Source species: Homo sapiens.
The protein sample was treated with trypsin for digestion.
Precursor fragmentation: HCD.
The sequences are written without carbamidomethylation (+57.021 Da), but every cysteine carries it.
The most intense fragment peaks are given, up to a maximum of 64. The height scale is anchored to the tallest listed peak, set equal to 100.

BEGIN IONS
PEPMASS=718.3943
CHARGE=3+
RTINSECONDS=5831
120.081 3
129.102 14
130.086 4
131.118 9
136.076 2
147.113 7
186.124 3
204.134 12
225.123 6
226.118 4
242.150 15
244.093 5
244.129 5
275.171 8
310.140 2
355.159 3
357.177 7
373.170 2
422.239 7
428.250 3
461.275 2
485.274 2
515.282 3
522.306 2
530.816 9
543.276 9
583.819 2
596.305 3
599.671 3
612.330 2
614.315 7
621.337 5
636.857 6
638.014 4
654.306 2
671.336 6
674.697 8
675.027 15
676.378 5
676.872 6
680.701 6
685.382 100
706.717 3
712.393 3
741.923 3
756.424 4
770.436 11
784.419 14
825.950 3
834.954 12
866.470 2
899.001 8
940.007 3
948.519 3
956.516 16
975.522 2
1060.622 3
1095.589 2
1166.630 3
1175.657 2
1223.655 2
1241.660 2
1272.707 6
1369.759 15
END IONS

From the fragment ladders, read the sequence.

The 3+ precursor ion, m/z 718.3943, has neutral mass 2152.161 Da.

y ladder as read from the C-terminus, with water plus a proton (19.018) as the base:
y1 147.113: +128.095 = K
y2 204.134: +57.021 = G
y3 275.171: +71.037 = A
y4 422.239: +147.068 = F
y? 1060.622: +638.383 = a stretch of undetermined residues
y? 1175.657: +115.035 = D
y? 1272.707: +97.050 = P
y? 1369.759: +97.052 = P
MH+ - last y ion: 783.41 = a stretch of undetermined residues

In the b series, reading runs from the N-terminus and begins at a proton (1.007):
b2 242.150: +241.143 = a gap that could be L/I + Q
b3 357.177: +115.027 = D
b4 485.274: +128.097 = K
b5 614.315: +129.041 = E
b6 671.336: +57.021 = G
b7 784.419: +113.083 = L/I

The steps fix [241.143 Da]DKEGLPPD[638.383 Da]FAGK, where a mass stands for residues that they leave open. Any L could be I.

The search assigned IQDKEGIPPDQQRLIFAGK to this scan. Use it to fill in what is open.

241.143 Da is IQ, whose residues add up to 241.143.
638.383 Da is QQRLI, whose residues add up to 638.386.
Calculated mass 2152.164 Da; observed 2152.161 Da.

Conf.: almost certain, 99%
Matched peaks: 120.081 (imm. F) | 129.102 (y1-H2O) | 130.086 (y1-NH3) | 147.113 (y1) | 186.124 (y2-H2O) | 204.134 (y2) | 225.123 (b2-NH3) | 242.150 (b2) | 244.093 (QD internal) | 244.129 (DK internal) | 275.171 (y3) | 310.140 (PPD internal) | 355.159 (DKE-H2O internal) | 357.177 (b3) | 373.170 (DKE internal) | 422.239 (y4) | 428.250 (KEGI internal) | 485.274 (b4) | 522.306 (y9-NH3^2) | 530.816 (y9^2) | 596.305 (b5-H2O) | 599.671 (y16^3) | 614.315 (b5) | 636.857 (y11^2) | 638.014 (y17^3) | 654.306 (b6-NH3) | 671.336 (b6) | 676.378 (y12-H2O^2) | 676.872 (y12-NH3^2) | 680.701 (y18^3) | 685.382 (y12^2) | 712.393 (precursor-H2O^3) | 741.923 (y13^2) | 756.424 (a7) | 770.436 (y14^2) | 784.419 (b7) | 825.950 (y15-H2O^2) | 834.954 (y15^2) | 866.470 (b15^2) | 899.001 (y16^2) | 940.007 (b16^2) | 956.516 (y17^2) | 975.522 (b17^2) | 1060.622 (y9) | 1175.657 (y10) | 1272.707 (y11) | 1369.759 (y12)